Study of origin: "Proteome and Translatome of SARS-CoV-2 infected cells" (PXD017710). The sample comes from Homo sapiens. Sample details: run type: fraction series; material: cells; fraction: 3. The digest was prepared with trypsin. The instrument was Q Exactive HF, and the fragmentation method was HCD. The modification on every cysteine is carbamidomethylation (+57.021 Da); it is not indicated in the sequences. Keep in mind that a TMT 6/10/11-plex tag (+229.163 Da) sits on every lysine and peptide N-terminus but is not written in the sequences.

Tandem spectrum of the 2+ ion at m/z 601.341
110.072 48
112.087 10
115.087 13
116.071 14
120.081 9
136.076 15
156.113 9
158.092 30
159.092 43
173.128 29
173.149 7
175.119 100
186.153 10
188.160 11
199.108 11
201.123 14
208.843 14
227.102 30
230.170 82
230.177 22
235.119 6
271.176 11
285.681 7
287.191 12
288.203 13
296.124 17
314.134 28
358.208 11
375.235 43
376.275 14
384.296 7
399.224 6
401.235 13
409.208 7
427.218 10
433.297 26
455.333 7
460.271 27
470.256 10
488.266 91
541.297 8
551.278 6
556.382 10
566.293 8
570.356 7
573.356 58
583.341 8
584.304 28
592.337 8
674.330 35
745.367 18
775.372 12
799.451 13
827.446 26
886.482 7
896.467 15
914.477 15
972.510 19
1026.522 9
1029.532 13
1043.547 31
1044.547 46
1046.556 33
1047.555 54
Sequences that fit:
#1 GGGSLPESLR 99%
PTMs: only the fixed ones
Elemental formula: C48[13C]4H89N14[15N]O17
Share of listed intensity explained: 46%
From protein: UDP-glucose 4-epimerase (GALE, Q14376)
Protein's organism: Homo sapiens
Observed mass: 1200.667 Da
Residues the ladder does not order: L5-E7
Ions assigned:
175.119: y1+
288.203: y2+
375.235: y3+
287.191: b1+
401.235: b3+
488.266: b4+
827.446: b7+
914.477: b8+
158.092: y1-NH3+
271.176: y2-NH3+
358.208: y3-NH3+
584.304: y5-NH3+
470.256: b4-H2O+
583.341: b5-H2O+
896.467: b8-H2O+
460.271: a4+
799.451: a7+
886.482: a8+
592.337: parent-H2O++
296.124: int(PES-H2O)
314.134: int(PES)
427.218: int(SLPE)
112.087: imm. R-NH3
230.170: whole tag